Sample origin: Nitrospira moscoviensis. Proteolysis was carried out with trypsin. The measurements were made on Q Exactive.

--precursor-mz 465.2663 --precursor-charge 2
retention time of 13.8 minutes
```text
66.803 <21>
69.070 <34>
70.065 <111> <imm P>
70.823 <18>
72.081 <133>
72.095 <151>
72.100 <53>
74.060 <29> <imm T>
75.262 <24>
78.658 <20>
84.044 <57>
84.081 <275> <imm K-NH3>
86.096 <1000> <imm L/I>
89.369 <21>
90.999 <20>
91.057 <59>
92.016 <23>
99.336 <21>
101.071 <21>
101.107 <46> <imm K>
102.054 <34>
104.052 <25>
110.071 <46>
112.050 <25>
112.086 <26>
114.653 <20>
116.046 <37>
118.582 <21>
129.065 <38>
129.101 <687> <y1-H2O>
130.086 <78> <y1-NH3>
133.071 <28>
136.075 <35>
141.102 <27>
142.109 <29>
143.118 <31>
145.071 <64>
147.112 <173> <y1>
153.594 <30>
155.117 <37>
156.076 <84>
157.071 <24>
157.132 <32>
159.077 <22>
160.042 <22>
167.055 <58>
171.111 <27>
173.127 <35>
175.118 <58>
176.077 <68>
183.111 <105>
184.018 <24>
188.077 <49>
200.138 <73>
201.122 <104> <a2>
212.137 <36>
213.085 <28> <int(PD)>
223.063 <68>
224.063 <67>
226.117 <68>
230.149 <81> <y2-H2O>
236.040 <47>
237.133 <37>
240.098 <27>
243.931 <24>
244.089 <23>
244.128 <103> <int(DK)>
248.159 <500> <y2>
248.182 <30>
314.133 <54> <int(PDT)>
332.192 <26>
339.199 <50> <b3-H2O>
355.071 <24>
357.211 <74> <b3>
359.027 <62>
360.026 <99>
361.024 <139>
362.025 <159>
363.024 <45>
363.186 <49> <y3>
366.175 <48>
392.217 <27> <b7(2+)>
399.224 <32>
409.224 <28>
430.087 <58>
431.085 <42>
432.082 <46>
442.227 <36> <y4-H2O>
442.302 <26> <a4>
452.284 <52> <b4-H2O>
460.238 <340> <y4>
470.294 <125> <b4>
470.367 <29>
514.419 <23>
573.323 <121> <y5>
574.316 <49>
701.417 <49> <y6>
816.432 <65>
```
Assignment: IDKLPDTK (confidence 99%)
Chemical formula: C41H72N10O14 | Calculated mass: 928.5229 Da | Explained intensity: 56% | Residues the ladder does not order: I1-D2